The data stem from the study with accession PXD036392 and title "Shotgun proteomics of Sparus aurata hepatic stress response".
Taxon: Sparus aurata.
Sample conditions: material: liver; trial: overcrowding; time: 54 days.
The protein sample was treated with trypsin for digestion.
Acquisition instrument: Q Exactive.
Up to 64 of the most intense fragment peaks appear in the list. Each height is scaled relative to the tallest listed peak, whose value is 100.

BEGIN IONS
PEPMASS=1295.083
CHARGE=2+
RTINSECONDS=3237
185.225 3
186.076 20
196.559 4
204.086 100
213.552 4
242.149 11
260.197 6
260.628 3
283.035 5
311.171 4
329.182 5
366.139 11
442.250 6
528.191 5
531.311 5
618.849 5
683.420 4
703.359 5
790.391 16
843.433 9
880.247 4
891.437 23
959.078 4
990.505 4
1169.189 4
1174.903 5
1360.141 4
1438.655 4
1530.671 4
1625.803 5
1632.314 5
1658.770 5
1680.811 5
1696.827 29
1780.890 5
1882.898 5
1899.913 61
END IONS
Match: IQSYTN[Glycan:HexNAc2Hex3]VTSGDAEALK, probability 0.90
PTMs: an N-glycan of composition HexNAc2Hex3 on N6
Formula: C106H173N21O53
Explained intensity: 76%
From protein: Si:dkey-267n13.1 (zgc:110239, A0A671UJQ7)
Residues: 443-458
Species: Sparus aurata
Precursor neutral mass: 2588.151 Da
Assigned peaks: 186.076 -> HexNAc-H2O, 204.086 -> HexNAc, 242.149 -> b2, 260.197 -> y2, 311.171 -> b3-18, 329.182 -> b3, 366.139 -> HexHexNAc, 528.191 -> Hex2HexNAc, 531.311 -> y5, 703.359 -> y7, 790.391 -> y8, 891.437 -> y9, 990.505 -> y10, 1438.655 -> y14-17, 1696.827 -> Y0, 1899.913 -> Y1